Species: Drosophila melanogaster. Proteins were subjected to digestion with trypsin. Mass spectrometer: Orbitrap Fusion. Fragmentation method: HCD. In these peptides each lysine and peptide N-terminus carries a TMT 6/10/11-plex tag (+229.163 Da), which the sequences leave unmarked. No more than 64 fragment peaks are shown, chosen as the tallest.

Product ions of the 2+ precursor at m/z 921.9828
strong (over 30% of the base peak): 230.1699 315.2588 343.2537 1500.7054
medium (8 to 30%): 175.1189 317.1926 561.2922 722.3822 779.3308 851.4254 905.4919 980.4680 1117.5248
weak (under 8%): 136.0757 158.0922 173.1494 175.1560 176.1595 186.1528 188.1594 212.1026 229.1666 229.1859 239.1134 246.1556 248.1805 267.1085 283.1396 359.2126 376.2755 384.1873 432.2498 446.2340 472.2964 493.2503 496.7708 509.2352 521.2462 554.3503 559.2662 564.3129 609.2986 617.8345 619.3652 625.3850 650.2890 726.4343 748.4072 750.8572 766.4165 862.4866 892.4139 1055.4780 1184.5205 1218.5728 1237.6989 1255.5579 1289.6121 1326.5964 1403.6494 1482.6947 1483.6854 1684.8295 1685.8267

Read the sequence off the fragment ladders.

With a charge of 2+, the precursor at m/z 921.9828 amounts to 1841.951 Da as a neutral molecule.

y ladder, starting at 19.018 for water plus a proton, read from the C-terminus:
y1 175.1189: +156.1011 = R
y2 246.1556: +71.0367 = A
y3 317.1926: +71.0370 = A
y4 446.2340: +129.0414 = E
y5 609.2986: +163.0646 = Y
y6 722.3822: +113.0836 = L/I
y7 851.4254: +129.0432 = E
y8 980.4680: +129.0426 = E
y9 1117.5248: +137.0568 = H
y10 1218.5728: +101.0480 = T
y11 1289.6121: +71.0393 = A
y12 1403.6494: +114.0373 = N
y13 1500.7054: +97.0560 = P
From the final y ion to the whole peptide (MH+): 342.25 = L/I with the terminal +229.16

b ladder (N-terminus first), start = proton (1.007):
b1 343.2537: +342.2464 = L/I with the terminal +229.16
b3 554.3503: +211.0966 = maybe N + P; order not shown
b4 625.3850: +71.0347 = A
b5 726.4343: +101.0493 = T

Assigned peptide IPNATHEEIYEAAR, theoretical mass 1841.947 Da. Telling L from I takes more than these masses.

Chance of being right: 0.99
Fragment ions:
175.1189 → y1
246.1556 → y2
317.1926 → y3
446.2340 → y4
609.2986 → y5
722.3822 → y6
851.4254 → y7
980.4680 → y8
1117.5248 → y9
559.2662 → y9^2
1218.5728 → y10
1289.6121 → y11
1403.6494 → y12
1500.7054 → y13
750.8572 → y13^2
343.2537 → b1
554.3503 → b3
625.3850 → b4
726.4343 → b5
496.7708 → b7^2
561.2922 → b8^2
617.8345 → b9^2
158.0922 → y1-NH3
1482.6947 → y13-H2O
1483.6854 → y13-NH3
315.2588 → a1
212.1026 → int. PN
239.1134 → int. TH
267.1085 → int. HE
283.1396 → int. PNA
384.1873 → int. PNAT
509.2352 → int. HEEI
521.2462 → int. PNATH
650.2890 → int. PNATHE
136.0757 → imm Y
230.1699 → whole tag